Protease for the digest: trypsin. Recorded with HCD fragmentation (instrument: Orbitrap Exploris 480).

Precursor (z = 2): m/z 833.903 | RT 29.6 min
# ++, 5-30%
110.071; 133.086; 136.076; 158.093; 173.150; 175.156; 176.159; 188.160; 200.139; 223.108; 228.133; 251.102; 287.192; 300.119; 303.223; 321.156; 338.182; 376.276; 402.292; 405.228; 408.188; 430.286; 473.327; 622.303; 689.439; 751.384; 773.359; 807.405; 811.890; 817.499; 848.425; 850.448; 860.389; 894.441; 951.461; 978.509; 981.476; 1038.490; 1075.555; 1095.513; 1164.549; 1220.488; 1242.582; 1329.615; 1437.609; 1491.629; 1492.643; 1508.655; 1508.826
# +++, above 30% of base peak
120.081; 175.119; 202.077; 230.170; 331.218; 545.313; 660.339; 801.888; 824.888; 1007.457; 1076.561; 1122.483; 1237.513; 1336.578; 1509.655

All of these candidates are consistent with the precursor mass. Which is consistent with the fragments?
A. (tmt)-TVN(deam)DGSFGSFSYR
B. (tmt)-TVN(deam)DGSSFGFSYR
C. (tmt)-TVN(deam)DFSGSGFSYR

Option: C; peptide: (tmt)-TVN(deam)DFSGSGFSYR.

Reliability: secure
Fragment ions:
imm. F	120.081
imm. Y	136.076
y1-NH3	158.093
y1	175.119
internal SY-CO	223.108
intact tag	230.170
internal SY	251.102
a1	303.223
y2-NH3	321.156
b1	331.218
y2	338.182
a2	402.292
y3-NH3	408.188
b2	430.286
b3	545.313
b4	660.339
y7	773.359
b5	807.405
precursor-H2O++	824.888
y8	860.389
b6	894.441
b7	951.461
y9	1007.457
b8	1038.490
b9	1095.513
y10	1122.483
y11-NH3	1220.488
y11	1237.513
b10	1242.582
b11	1329.615
y12	1336.578